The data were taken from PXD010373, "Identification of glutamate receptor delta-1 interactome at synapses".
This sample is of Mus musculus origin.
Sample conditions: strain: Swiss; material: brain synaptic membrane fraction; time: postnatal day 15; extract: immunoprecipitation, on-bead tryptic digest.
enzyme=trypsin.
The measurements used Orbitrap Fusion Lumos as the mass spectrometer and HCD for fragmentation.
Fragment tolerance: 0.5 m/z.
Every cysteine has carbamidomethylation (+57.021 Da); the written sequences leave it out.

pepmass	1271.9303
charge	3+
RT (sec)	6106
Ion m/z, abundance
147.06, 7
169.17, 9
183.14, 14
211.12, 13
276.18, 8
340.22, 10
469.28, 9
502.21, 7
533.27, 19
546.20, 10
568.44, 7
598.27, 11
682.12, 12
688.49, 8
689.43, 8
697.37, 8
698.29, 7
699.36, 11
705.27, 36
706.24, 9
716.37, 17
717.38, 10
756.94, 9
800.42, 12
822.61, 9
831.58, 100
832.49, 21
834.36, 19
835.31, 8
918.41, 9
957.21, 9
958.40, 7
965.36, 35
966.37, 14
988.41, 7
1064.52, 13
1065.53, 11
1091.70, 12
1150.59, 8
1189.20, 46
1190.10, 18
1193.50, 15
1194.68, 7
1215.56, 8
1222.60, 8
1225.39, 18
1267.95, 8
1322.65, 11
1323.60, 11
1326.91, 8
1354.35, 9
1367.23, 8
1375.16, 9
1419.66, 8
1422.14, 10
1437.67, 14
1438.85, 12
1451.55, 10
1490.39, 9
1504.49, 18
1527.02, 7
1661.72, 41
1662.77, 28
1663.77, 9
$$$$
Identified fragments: y1 at 147.06, b2-H2O at 183.14, y2 at 276.18, y5 at 533.27, b7-H2O at 699.36, y7 at 705.27, y7 iso1 at 706.24, b8-H2O at 800.42, y15++ at 831.58, y8 at 834.36, y8 iso1 at 835.31, y9 at 965.36, y9 iso1 at 966.37, b10-H2O at 988.41, y10 at 1064.52, y10 iso1 at 1065.53, b12 at 1150.59, y22++ at 1189.20, y11 at 1193.50, y11 iso1 at 1194.68, y23-H2O++ at 1215.56, y12 at 1322.65, y25-H2O++ at 1323.60, b15-H2O at 1419.66, b15 at 1437.67, b15 iso1 at 1438.85, y13 at 1451.55, y15 at 1661.72, y15 iso1 at 1662.77
Peptide call: SITNSTLTSTGSSEAPVSFDGLPLEEEVMEGDGSLEK (confidence 90%)
Share of listed intensity explained: 60%
Cleavages seen: 13 of 36
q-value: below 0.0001
From protein: Protein Aster-B (Gramd1b, Q80TI0)
Observed mass: 3812.769 Da
Order taken from the database: S1-S12, S13-A15, P16-L22, P23-L24, G31-D32, G33-L35